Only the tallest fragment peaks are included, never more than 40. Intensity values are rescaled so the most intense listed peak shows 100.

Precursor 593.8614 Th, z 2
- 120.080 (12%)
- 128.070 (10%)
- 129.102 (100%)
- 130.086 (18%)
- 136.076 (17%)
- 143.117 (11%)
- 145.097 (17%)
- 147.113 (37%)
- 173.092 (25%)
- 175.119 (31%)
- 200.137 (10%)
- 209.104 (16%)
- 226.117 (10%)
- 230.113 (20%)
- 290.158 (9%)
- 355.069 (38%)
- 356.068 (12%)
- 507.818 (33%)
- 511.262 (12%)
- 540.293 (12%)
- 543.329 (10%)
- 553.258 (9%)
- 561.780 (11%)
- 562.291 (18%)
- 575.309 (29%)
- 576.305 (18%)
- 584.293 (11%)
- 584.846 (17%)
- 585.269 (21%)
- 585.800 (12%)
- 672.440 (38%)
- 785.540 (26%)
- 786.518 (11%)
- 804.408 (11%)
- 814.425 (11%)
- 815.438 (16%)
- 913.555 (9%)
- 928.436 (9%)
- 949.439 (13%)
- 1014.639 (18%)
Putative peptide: TATQLAVNKIK
How sure: 99%
Mods: none
Chemical formula: C52H95N15O16
Theoretical neutral mass: 1185.7081 Da
Error: +0.1 ppm
Bond coverage: 3 of 10
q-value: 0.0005
Source protein: T-complex protein 1 subunit eta (CCT7, Q99832)
Taxon: Homo sapiens
Neutral mass: 1185.708 Da
Order taken from the database: T1-A2, T3-L5, A6-I10
Explained peaks: [(147.113, "y1"), (672.440, "y6"), (1014.639, "y9"), (507.818, "y9^2"), (173.092, "b2"), (129.102, "y1-H2O"), (130.086, "y1-NH3"), (145.097, "a2")]

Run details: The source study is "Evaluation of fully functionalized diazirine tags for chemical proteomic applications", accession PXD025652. Organism(s): Homo sapiens. Enzymatic digestion was performed using trypsin. Instrument: Orbitrap Fusion Lumos (fragmentation by HCD).